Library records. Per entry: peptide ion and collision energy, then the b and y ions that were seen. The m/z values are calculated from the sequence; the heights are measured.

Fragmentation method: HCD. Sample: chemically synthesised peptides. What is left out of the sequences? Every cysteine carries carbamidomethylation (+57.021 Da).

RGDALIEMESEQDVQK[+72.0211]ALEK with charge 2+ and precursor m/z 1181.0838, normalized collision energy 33
147.113	524	y1
276.155	446	y2
329.157	850	b3
389.239	524	y3
400.194	154	b4
460.277	774	y4
513.278	262	b5
626.362	680	b6
660.393	526	y5
755.405	554	b7
788.451	191	y6
886.445	409	b8
887.520	224	y7
951.449	192	b16++
1015.488	649	b9
1102.520	286	b10
1231.562	368	b11
1359.621	145	b12
1474.648	999	b13
1573.716	183	b14
1701.775	321	b15

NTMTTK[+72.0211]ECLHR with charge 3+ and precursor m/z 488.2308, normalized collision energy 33
156.593	23	y2++
175.119	999	y1
216.098	308	b2
312.178	436	y2
425.262	204	y3
439.700	30	b7++
457.729	141	y6++
508.253	53	y7++

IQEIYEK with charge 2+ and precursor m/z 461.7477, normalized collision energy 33
147.113	380	y1
242.150	513	b2
276.155	288	y2
371.193	114	b3
405.206	10	y6++
439.219	794	y3
681.345	999	y5
809.404	407	y6

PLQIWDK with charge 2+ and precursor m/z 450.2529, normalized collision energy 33
147.113	443	y1
211.144	384	b2
262.140	642	y2
339.203	600	b3
401.727	14	y6++
448.219	999	y3
452.287	105	b4
561.303	429	y4
689.362	377	y5
753.393	27	b6
802.446	574	y6

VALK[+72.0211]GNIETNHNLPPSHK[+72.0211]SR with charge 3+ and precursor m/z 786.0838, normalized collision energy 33
171.113	234	b2
175.119	102	y1
284.197	81	b3
392.209	59	y6++
440.735	140	y7++
462.267	41	y3
599.326	62	y4
768.461	160	b7
783.411	159	y6
794.895	114	y13++
851.437	86	y14++
880.464	999	y7
936.969	505	y16++
993.548	147	y8
1037.027	296	y17++
1093.569	198	y18++
1107.591	108	y9
1244.649	57	y10

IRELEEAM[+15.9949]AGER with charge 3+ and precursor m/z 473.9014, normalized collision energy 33
175.119	292	y1
181.095	8	y3++
200.121	10	b3++
216.614	7	y4++
256.663	4	b4++
270.192	52	b2
290.131	55	y5++
304.162	49	y2
321.184	47	b5++
325.650	19	y6++
361.183	457	y3
385.706	39	b6++
399.235	142	b3
421.224	18	b7++
432.220	999	y4
512.319	266	b4
579.255	246	y5
641.362	472	b5
650.293	92	y6
770.404	672	b6
779.335	27	y7
841.441	410	b7
908.378	4	y8
988.477	20	b8

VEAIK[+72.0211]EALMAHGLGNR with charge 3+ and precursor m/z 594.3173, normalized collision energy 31
175.119	232	y1
229.118	999	b2
289.162	57	y2
300.155	659	b3
327.178	250	y6++
346.183	163	y3
362.696	73	y7++
413.239	148	b4
428.216	83	y8++
459.267	71	y4
484.758	97	y9++
516.289	448	y5
520.277	205	y10++
564.802	14	b10++
584.798	331	y11++
613.356	68	b5
633.332	26	b11++
653.348	382	y6
684.856	739	y12++
718.384	24	b13++
724.385	299	y7
741.398	217	y13++
776.917	197	y14++
841.438	129	y15++
855.425	379	y8
926.519	4	b8
968.509	283	y9
1039.547	247	y10
1057.560	43	b9
1168.589	214	y11
1368.705	65	y12

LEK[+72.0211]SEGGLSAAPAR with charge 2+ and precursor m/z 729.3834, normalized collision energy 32
175.119	284	y1
243.134	330	b2
246.156	32	y2
343.203	574	y7++
343.209	574	y3
387.187	21	b7++
414.246	316	y4
443.250	288	b3
443.729	42	b8++
485.283	139	y5
530.282	85	b4
572.315	472	y6
608.320	205	y12++
685.399	163	y7
716.346	12	b6
742.421	261	y8
799.442	622	y9
886.452	13	b8
928.485	418	y10
973.484	8	b9
1015.517	999	y11
1215.633	182	y12
1344.675	48	y13